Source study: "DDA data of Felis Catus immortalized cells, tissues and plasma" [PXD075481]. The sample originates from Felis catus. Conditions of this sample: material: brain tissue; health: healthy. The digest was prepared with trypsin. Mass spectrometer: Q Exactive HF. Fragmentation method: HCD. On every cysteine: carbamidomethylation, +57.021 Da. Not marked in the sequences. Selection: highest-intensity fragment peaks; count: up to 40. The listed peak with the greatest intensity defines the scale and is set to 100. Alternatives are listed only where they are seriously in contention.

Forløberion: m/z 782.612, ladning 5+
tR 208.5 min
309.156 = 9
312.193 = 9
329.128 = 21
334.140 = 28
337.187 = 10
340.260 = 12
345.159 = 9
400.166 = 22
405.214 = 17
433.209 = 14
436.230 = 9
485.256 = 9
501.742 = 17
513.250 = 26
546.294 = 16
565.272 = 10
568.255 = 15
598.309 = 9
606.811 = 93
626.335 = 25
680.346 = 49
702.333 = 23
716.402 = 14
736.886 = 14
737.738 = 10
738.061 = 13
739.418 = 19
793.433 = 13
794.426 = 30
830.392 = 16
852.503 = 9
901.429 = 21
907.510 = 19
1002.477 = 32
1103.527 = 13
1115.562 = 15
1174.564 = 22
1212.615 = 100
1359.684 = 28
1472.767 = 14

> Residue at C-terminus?
R (arginine).

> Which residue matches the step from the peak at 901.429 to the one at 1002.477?
The residue matching the gap of 101.048 is threonine (T), residue mass 101.048.

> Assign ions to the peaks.
436.230,y3 +NFR
565.272,y4 +E
702.333,y5 +H
830.392,y6 +Q
901.429,y7 +A
1002.477,y8 +T
501.742,y8²⁺
1115.562,y9 +L
1212.615,y10 +P
606.811,y10²⁺
1359.684,y11 +F
680.346,y11²⁺
1472.767,y12 +L
736.886,y12²⁺
793.433,y13²⁺ +L
737.738,y19³⁺
334.140,b3 +FAD
433.209,b4 +V
546.294,b5 +L
716.402,b7 +GL
1103.527,b10 +EEE
1174.564,b11 +A
405.214,a4
312.193,PLT internal
329.128,PAC internal
337.187,PAPA internal
340.260,LLL internal
345.159,CAL internal
400.166,APAC internal
513.250,PACAL internal
568.255,PAPACA internal
626.335,PACALL internal

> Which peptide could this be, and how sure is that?
FADVLGLEEEALGSVPAPACALLLLFPLTAQHENFR
Conf.: high, 99%

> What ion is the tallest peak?
m/z 1212.615 represents y10, namely the last 10 residues (PLTAQHENFR), charge 1+.

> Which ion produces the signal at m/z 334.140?
That's b3 at m/z 334.140, in other words the first 3 residues (FAD), charge 1+.

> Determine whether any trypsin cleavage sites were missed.
No missed cleavages.

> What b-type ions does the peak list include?
b3, b4, b5, b7, b10 and b11.